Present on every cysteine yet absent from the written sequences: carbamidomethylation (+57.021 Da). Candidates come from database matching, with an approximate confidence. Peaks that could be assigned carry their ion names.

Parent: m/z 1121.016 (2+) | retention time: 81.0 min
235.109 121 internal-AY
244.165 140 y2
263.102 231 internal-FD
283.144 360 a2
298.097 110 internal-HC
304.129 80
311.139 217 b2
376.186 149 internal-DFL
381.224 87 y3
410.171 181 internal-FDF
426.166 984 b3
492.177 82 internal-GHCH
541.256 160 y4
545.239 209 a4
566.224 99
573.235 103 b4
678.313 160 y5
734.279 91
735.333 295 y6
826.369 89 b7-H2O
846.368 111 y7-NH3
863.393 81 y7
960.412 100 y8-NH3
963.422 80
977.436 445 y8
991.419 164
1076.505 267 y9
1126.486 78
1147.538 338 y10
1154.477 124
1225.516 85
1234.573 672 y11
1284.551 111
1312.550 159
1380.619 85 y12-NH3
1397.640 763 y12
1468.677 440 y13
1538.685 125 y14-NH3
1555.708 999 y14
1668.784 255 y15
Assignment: YFDFLSAYSAVNQGHCHPK (99%)
Modified residues: only the fixed ones | Molecular formula: C102H141N27O29S | Intensity explained: 89% | Backbone bonds with an ion: 16 of 18 | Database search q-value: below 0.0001 | Order not fixed by the main ion series: Y1-F2, P18-K19

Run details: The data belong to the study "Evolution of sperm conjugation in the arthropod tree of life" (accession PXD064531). Recorded for this sample: organism: Cuerna striata; material: spermatostyles (pooled from several males); extract: SDS-PAGE gel slice, in-gel tryptic digest; fraction: gel slice 3. Peptides were produced with trypsin as the protease. Measured on Orbitrap Fusion Lumos.